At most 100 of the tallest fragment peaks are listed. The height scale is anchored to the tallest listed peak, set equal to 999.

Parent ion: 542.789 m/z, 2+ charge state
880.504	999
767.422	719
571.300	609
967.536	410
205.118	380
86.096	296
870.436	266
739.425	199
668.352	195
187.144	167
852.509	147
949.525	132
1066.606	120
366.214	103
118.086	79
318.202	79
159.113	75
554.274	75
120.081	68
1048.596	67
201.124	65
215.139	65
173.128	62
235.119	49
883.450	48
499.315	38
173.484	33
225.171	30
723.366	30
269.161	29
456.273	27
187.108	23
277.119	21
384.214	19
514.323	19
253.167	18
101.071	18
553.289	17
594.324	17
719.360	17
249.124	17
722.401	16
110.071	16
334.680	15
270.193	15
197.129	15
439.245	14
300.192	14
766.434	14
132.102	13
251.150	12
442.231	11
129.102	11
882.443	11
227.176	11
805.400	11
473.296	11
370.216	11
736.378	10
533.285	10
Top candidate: TIFEIDPHL (99%)
Chemical formula: C51H77N11O15
Calculated mass: 1083.5601 Da
Intensity explained: 18%
Protein match: Suppressor of fused homolog (SUFU, Q9UMX1)
Residues: 243-251
Organism: Homo sapiens
Neutral mass: 1083.563 Da
Explained peaks:
* 132.102 = y1 +L
* 269.161 = y2 +H
* 366.214 = y3 +P
* 594.324 = y5 +ID
* 723.366 = y6 +E
* 870.436 = y7 +F
* 215.139 = b2 +TI
* 719.360 = b6
* 251.150 = y2-H2O
* 197.129 = b2-H2O
* 187.144 = a2
* 86.096 = immonium L/I
* 110.071 = immonium H
* 120.081 = immonium F
Another precursor seems to contribute: RIWDPVLSV/2 at m/z 542.81, with y1 118.086, y2 205.118, b2 270.193, y3 318.202, b3 456.273, y5 514.323, b4 571.300, b5 668.352, b6 767.422, b7 880.504, b8 967.536

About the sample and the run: The sample analysed here came from Homo sapiens. Experimental condition: run type: fraction series; strain: SK-N-MC expressing HLA-A*02:01; material: cells; health: Ewing sarcoma; treatment: untreated; extract: HLA class I peptides (bb7.2 immunoprecipitation); fraction: 1. No digest: the peptides were measured without adding a protease. The experiment used Orbitrap Fusion as its mass spectrometer.